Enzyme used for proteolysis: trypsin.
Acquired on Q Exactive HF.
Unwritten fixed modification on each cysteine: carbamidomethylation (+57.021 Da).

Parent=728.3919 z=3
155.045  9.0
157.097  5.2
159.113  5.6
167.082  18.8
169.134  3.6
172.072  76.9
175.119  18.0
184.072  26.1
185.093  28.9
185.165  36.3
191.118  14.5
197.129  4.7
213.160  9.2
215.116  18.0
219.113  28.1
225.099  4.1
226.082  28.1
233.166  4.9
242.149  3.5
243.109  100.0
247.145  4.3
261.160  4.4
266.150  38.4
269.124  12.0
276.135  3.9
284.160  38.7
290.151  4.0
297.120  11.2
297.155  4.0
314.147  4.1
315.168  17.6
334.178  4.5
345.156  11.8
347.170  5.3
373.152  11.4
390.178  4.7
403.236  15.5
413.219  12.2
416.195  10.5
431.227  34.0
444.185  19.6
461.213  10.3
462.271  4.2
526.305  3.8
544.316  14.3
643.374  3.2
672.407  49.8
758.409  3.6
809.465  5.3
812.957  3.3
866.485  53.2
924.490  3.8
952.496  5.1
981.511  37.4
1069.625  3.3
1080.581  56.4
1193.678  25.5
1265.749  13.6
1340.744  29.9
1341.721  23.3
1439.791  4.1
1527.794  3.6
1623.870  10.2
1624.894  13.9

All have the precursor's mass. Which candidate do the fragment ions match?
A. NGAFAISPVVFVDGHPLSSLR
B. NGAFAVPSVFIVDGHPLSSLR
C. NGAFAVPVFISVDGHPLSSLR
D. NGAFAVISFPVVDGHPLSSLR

B. Tally of matched b and y ions: 11 for A, 15 for B, 12 for C and 12 for D.

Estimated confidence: 99%
Fragment matches:
175.119,y1
462.271,y4
672.407,y6
809.465,y7
866.485,y8
981.511,y9
1080.581,y10
1193.678,y11
1340.744,y12
1439.791,y13
1623.870,y15
172.072,b2
243.109,b3
390.178,b4
461.213,b5
155.045,b2-17
225.099,b3-18
226.082,b3-17
373.152,b4-17
444.185,b5-17
215.116,a3
157.097,PS-28 internal
167.082,PS-18 internal
169.134,VP-28 internal
185.093,PS internal
185.165,IV-28 internal
191.118,AF-28 internal
197.129,VP internal
213.160,IV internal
219.113,AF internal
233.166,FI-28 internal
247.145,VF internal
261.160,FI internal
266.150,VPS-18 internal
276.135,GAF internal
284.160,VPS internal
290.151,AFA internal
334.178,SVF internal
347.170,GAFA internal
431.227,PSVF internal
544.316,PSVFI internal